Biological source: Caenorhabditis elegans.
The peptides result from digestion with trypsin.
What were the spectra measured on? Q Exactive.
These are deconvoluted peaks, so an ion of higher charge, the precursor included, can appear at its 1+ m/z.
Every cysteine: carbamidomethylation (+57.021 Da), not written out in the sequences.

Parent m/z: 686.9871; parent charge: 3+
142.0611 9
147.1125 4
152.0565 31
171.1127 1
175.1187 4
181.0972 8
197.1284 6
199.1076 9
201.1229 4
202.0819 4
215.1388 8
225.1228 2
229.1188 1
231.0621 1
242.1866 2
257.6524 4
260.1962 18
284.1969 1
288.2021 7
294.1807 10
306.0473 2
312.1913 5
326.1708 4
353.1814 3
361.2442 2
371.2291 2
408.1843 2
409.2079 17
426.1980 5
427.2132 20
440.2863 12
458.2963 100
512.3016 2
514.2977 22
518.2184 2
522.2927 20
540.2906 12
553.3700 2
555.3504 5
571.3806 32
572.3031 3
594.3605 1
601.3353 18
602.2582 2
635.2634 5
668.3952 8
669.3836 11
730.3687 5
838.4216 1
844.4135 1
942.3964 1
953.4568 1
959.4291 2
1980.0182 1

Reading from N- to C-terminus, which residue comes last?
Residue: arginine (R).

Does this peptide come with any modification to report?
No.

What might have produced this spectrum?
* EIQKLEDDEDNESPEIR: almost certain, 99%

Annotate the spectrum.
{"175.12": "y1", "288.20": "y2", "514.30": "y4", "257.65": "y4++", "730.37": "y6", "844.41": "y7", "602.26": "y10++", "225.12": "b2-H2O", "353.18": "b3-H2O", "594.36": "b5-H2O", "838.42": "b7-H2O", "953.46": "b8-H2O", "215.14": "a2"}

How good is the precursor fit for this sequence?
The calculated m/z comes out at 686.9869, for an error of +0.3 ppm.